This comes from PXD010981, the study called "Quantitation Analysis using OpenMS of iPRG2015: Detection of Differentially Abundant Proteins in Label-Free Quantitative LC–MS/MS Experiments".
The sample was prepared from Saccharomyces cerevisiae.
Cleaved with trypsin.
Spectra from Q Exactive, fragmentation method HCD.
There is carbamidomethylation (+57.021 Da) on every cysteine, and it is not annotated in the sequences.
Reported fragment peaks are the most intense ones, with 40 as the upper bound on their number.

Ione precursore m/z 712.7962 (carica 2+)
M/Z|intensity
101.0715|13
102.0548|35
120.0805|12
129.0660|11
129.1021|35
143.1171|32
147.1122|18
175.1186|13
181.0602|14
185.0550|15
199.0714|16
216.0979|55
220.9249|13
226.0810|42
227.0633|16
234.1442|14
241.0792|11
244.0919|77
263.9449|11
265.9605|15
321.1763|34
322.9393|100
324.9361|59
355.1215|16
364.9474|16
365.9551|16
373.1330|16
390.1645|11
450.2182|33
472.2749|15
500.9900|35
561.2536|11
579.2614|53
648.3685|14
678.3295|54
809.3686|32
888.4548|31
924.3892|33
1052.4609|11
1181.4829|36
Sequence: NEEQDMVEESSK 99%
Modifications: none
Precursor error: +0.4 ppm
Matched intensity: 55%
Bond coverage: 10 of 11
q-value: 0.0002
Taxon: Saccharomyces cerevisiae
Ion assignments: y_1 (147.1122) | y_2 (234.1442) | y_3 (321.1763) | y_4 (450.2182) | y_5 (579.2614) | y_6 (678.3295) | y_7 (809.3686) | y_8 (924.3892) | y_9 (1052.4609) | b_2 (244.0919) | b_3 (373.1330) | y_1-18 (129.1021) | y_5-18 (561.2536) | b_2-18 (226.0810) | b_2-17 (227.0633) | b_3-18 (355.1215) | a_2 (216.0979) | imm(Q) (101.0715) | imm(E) (102.0548)